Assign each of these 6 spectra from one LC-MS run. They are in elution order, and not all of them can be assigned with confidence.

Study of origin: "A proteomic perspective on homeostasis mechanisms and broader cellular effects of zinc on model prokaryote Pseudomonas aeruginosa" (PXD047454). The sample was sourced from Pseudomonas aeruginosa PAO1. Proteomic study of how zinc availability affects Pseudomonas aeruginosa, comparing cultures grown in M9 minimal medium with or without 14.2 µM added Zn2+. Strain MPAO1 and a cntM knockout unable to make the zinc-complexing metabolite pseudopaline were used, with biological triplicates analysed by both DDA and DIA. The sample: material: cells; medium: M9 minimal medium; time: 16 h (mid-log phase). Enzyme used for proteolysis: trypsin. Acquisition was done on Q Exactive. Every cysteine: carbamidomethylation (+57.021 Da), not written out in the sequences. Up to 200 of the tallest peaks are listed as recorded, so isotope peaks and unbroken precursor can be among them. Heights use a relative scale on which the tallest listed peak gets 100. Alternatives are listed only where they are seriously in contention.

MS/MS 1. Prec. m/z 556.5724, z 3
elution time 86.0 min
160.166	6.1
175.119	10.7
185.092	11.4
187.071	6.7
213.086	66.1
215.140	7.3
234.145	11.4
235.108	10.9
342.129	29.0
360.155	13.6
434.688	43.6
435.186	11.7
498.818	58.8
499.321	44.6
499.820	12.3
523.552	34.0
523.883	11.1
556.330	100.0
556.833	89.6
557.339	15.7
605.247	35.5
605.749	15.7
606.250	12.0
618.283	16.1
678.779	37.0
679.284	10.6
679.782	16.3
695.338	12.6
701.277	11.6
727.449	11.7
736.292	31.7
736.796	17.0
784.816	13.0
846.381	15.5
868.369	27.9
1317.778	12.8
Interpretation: VPDFPEDPQTDEEK with a sodium ion in place of a proton (+21.982 Da); the site is not settled (confidence 0.40)
Fragment matches: 342.129 internal-PED; 360.155 internal-PDF; 434.688 y7++; 435.186 y7++ M+1; 523.552 y13+++; 523.883 y13+++ M+1; 605.247 y10++; 605.749 y10++ M+1; 606.250 y10++ M+2; 678.779 y11++; 679.284 y11++ M+1; 679.782 y11++ M+2; 701.277 internal-PDFPED; 736.292 y12++; 736.796 y12++ M+1; 784.816 y13++; 868.369 y7

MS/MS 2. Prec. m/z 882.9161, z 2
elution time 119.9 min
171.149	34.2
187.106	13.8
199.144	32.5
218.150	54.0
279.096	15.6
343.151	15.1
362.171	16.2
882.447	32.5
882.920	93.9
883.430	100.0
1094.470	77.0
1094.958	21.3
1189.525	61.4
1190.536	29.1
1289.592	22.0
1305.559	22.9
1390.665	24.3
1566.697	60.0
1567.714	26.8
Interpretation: VVYDVYDSNEVLEAK, carrying a sodium ion in place of a proton (+21.982 Da) at an undetermined site (confidence 0.40)
Fragment matches: 171.149 a2; 199.144 b2; 218.150 y2; 279.096 internal-YD; 882.920 precursor++; 883.430 precursor++ M+1; 1189.525 y10; 1190.536 y10 M+1; 1305.559 b11; 1566.697 y13

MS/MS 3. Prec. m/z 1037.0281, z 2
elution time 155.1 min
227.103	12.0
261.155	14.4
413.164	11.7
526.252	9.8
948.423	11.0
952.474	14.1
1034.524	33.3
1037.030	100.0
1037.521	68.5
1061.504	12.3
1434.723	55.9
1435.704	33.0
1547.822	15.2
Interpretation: LGPEEITADIPNVGEAALNK and a sodium ion in place of a proton (+21.982 Da), position not fixed by the fragments (confidence 0.40)
Fragment matches: 227.103 internal-PE; 261.155 y2; 413.164 internal-GPEE; 526.252 b5; 948.423 b9; 1037.030 precursor++; 1061.504 b10; 1434.723 y14; 1547.822 y15

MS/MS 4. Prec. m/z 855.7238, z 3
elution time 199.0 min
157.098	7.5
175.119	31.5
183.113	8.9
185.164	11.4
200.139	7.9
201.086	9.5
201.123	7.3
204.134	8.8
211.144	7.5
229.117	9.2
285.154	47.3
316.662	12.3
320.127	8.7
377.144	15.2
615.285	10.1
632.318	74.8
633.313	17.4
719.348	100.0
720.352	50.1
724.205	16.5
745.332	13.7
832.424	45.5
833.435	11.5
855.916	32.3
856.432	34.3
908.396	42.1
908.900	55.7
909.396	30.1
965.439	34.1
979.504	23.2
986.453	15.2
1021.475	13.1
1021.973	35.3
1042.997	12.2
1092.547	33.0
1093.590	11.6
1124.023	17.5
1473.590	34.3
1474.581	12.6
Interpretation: DGFGFLIPDDGSDDLFLSPTQMR + a sodium ion in place of a proton (+21.982 Da) (site open) (confidence 0.40)
Fragment matches: 175.119 y1; 183.113 internal-LS-H2O; 201.123 internal-LS; 211.144 internal-IP; 229.117 internal-DL; 316.662 y5++; 320.127 b3; 377.144 b4; 615.285 y5-NH3; 632.318 y5; 719.348 y6; 720.352 y6 M+1; 832.424 y7; 833.435 y7 M+1; 908.396 y16++; 908.900 y16++ M+1; 909.396 y16++ M+2; 979.504 y8; 1021.475 y18++; 1473.590 b14; 1474.581 b14 M+1

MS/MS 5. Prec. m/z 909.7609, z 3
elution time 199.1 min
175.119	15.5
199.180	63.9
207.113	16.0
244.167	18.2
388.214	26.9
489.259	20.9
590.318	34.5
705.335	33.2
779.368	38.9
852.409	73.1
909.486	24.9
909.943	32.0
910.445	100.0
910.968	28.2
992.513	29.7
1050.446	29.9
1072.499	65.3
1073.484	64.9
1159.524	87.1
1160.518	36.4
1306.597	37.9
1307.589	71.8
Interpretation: LIFGCSEAGDLGSLFSGYFDTTSGPK picked at isotope +1 (confidence 0.90)
Molecular formula: C122H180N28O41S
Bond coverage: 11 of 25
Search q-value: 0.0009
Protein match: Enolase-phosphatase E1 (mtnC, Q9I340)
Order taken from the database: L1-D10, L11-S13, G17-Y18, S23-G24, P25-K26
Fragment matches: 199.180 a2; 244.167 y2; 388.214 y4; 489.259 y5; 590.318 y6; 705.335 y7; 852.409 y8; 1050.446 b10; 1072.499 y10; 1159.524 y11; 1160.518 y11 M+1; 1306.597 y12; 1307.589 b13

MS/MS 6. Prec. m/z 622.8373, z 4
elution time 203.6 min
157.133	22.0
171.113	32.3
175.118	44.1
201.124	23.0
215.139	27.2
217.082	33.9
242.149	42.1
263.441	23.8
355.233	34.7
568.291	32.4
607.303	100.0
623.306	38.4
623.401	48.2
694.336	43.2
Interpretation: VAALLDVDQISEIVEVVSPDTFK picked at isotope +1 (confidence 0.30); else VAALLDVDQLSEIVEVVSPDTFK picked at isotope +1 (confidence 0.30)
Fragment matches, taking the likeliest candidate: 171.113 b2; 201.124 internal-IS; 217.082 internal-SE; 242.149 b3; 355.233 b4; 607.303 y5; 694.336 y6